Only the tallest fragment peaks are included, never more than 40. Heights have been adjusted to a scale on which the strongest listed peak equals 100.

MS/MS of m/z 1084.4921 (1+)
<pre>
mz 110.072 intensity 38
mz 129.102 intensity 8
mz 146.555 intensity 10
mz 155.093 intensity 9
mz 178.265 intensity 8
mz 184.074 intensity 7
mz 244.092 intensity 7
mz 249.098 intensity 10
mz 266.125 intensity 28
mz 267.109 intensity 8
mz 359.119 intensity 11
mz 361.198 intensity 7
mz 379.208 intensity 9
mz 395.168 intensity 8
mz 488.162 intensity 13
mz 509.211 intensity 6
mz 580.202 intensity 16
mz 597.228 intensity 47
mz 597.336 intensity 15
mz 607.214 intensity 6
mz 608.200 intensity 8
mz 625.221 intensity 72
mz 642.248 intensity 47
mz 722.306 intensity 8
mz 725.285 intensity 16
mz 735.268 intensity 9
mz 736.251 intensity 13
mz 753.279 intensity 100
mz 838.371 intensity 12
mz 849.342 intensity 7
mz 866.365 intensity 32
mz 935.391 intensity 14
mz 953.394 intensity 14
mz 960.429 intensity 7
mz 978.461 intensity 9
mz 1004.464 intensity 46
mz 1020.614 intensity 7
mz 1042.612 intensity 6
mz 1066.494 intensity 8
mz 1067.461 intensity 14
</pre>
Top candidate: DENEHQLSL - 99%
Mods: none
Calculated monoisotopic mass: 1083.4833 Da
Mass error: +1.4 ppm
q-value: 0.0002
Protein match: Nucleophosmin (NPM1, P06748)
Protein positions: 36-44
Neutral mass: 1083.485 Da
Stretches of unproven order: D1-N3
Peak labels:
* 597.336 = y(5)
* 359.119 = b(3)
* 488.162 = b(4)
* 625.221 = b(5)
* 753.279 = b(6)
* 866.365 = b(7)
* 953.394 = b(8)
* 607.214 = b(5)-H2O
* 608.200 = b(5)-NH3
* 735.268 = b(6)-H2O
* 736.251 = b(6)-NH3
* 849.342 = b(7)-NH3
* 935.391 = b(8)-H2O
* 597.228 = a(5)
* 725.285 = a(6)
* 838.371 = a(7)
* 1067.461 = prec-NH3
* 244.092 = int(EN)
* 249.098 = int(EH-H2O)
* 266.125 = int(HQ)
* 267.109 = int(EH)
* 379.208 = int(HQL)
* 395.168 = int(EHQ)
* 509.211 = int(NEHQ)
* 110.072 = Imm-H

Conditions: The sample material stems from Homo sapiens. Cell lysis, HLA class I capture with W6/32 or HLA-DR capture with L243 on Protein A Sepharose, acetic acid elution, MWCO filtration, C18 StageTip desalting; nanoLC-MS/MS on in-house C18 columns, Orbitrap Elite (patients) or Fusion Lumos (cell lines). Sample details: clinical group: acute myeloid leukemia; extract: HLA-bound peptides (immunoprecipitation). The peptides under study were measured in the absence of a protease digestion step. Fragmentation: HCD.